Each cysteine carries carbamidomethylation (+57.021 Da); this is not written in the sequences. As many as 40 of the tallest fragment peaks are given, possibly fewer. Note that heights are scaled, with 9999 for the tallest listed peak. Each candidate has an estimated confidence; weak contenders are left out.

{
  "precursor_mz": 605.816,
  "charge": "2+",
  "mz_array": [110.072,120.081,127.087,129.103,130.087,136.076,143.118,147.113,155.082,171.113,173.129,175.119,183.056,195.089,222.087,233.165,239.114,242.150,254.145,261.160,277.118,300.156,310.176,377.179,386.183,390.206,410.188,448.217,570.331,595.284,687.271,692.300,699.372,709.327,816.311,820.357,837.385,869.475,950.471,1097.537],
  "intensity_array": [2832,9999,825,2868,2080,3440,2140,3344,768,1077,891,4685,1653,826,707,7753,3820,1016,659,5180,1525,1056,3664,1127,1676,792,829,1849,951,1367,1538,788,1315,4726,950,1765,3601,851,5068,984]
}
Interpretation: LFLQNFASDR
Match probability: 0.99
Next best: none in contention
Calculated monoisotopic mass: 1209.6142 Da
Intensity explained: 55%
Backbone bonds with an ion: 8 of 9
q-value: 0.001
Protein: Protein N-terminal glutamine amidohydrolase (LOC118272435, A0A2H1VYX9)
Position in protein: 150-159
Taxon: Spodoptera frugiperda
Peak annotations:
  120.081 imm. F
  175.119 y1
  233.165 a2
  242.150 internal-LQ
  261.160 b2
  377.179 y3
  410.188 y7-H2O++
  448.217 y4
  595.284 y5
  692.300 y6-NH3
  709.327 y6
  820.357 y7-NH3
  837.385 y7
  950.471 y8
  1097.537 y9

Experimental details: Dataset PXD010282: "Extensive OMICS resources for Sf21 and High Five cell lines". Species in the dataset: Spodoptera frugiperda and Trichoplusia ni. The sample: strain: Sf21; material: cells; extract: tryptic peptides, high pH reversed-phase prefractionated; method: MaxQuant Andromeda peak list, HCD FTMS. Proteolysis was carried out with trypsin. Fragment peaks have been charge-reduced to 1+ wherever their charge could be determined.